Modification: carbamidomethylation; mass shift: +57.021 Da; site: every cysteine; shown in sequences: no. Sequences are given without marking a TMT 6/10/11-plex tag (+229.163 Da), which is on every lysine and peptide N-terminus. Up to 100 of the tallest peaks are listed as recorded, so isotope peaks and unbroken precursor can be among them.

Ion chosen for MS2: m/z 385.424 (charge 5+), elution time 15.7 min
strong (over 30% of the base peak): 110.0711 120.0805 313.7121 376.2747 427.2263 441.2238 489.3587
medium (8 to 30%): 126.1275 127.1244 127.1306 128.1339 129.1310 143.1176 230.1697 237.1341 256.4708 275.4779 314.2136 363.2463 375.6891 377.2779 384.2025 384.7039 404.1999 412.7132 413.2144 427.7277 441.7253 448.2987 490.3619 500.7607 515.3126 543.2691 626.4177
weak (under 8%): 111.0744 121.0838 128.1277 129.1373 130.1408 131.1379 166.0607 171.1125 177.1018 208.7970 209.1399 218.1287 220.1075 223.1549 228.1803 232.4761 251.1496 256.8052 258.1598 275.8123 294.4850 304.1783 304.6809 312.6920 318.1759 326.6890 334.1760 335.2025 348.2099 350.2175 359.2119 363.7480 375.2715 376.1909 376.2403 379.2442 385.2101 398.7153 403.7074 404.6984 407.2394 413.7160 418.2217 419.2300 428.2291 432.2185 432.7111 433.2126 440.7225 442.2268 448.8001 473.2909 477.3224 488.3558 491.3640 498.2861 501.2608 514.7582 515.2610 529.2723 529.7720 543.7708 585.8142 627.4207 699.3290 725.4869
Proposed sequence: ERHDGGFGIVHLK - 99%
Modifications: only the fixed ones; Molecular formula: C81[13C]8H141N23[15N]2O22; Calculated mass: 1922.0892 Da; Matched intensity: 79%; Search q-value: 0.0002; Protein: 40S ribosomal protein S4 (CTHT_0012920, G0S1A6); Species: Chaetomium thermophilum; Order taken from the database: none
What each peak is:
immonium H 110.0711
immonium H isotope 111.0744
immonium F 120.0805
immonium F isotope 121.0838
reporter ion 126.1275
reporter ion 127.1244
reporter ion 127.1306
reporter ion 128.1277
reporter ion 128.1339
reporter ion 129.1310
reporter ion 129.1373
reporter ion 130.1408
reporter ion 131.1379
internal GI-CO 143.1176
internal GI 171.1125
internal VH-CO 209.1399
b3+++ 218.1287
internal HL-CO 223.1549
intact tag 230.1697
internal VH 237.1341
internal HL 251.1496
b4+++ 256.4708
b4+++ isotope 256.8052
b2++ 258.1598
b5+++ 275.4779
b5+++ isotope 275.8123
b6+++ 294.4850
y3++ 313.7121
y3++ isotope 314.2136
b3-NH3++ 318.1759
b3++ 326.6890
internal IVH 350.2175
b1 359.2119
y4++ 363.2463
y4++ isotope 363.7480
b4-NH3++ 375.6891
b4-NH3++ isotope 376.1909
y1 376.2747
y1 isotope 377.2779
b5-H2O++ 403.7074
b5-NH3++ 404.1999
b5-NH3++ isotope 404.6984
internal GIVH 407.2394
b5++ 412.7132
b5++ isotope 413.2144
b5++ 2nd isotope 413.7160
b6-H2O++ 432.2185
b6-NH3++ 432.7111
b6-NH3++ isotope 433.2126
b6++ 441.2238
b6++ isotope 441.7253
b6++ 2nd isotope 442.2268
y6++ 448.2987
y6++ isotope 448.8001
y2 489.3587
y2 isotope 490.3619
y2 2nd isotope 491.3640
b2-NH3 498.2861
b7++ 514.7582
b7++ isotope 515.2610
b2 515.3126
b8++ 543.2691
b8++ isotope 543.7708
y3 626.4177
y3 isotope 627.4207
y4 725.4869

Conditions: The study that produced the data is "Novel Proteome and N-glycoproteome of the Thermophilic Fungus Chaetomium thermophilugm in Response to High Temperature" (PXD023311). The sample was prepared from Thermochaetoides thermophila. Conditions of this sample: strain: CGMCC 3.17990; material: mycelium; medium: CCM medium; time: 3 days growth; temperature: 30, 50 and 55 °C mixed in one TMT set; fraction: 10. Cleaved with trypsin. Acquired on Q Exactive Plus with HCD.